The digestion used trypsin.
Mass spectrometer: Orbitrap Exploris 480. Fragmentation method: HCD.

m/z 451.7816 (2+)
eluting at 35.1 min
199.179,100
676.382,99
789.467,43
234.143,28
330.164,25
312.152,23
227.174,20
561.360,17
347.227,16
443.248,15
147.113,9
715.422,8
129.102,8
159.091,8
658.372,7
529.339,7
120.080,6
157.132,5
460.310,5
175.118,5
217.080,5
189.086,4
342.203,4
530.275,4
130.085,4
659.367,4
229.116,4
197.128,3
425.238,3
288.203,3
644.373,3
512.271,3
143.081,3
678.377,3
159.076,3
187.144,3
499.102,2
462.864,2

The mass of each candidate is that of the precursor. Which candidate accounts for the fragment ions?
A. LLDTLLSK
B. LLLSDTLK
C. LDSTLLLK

Result: A, LLDTLLSK. In terms of matched b and y ions, the counts are 10 for A, 4 for B and 4 for C.

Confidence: confident
Annotated peaks: 147.113 (y1); 234.143 (y2); 347.227 (y3); 460.310 (y4); 561.360 (y5); 676.382 (y6); 789.467 (y7); 227.174 (b2); 342.203 (b3); 443.248 (b4); 129.102 (y1-H2O); 130.085 (y1-NH3); 658.372 (y6-H2O); 659.367 (y6-NH3); 425.238 (b4-H2O); 199.179 (a2); 189.086 (internal-DT-CO); 217.080 (internal-DT); 229.116 (internal-LD); 312.152 (internal-LDT-H2O); 330.164 (internal-LDT)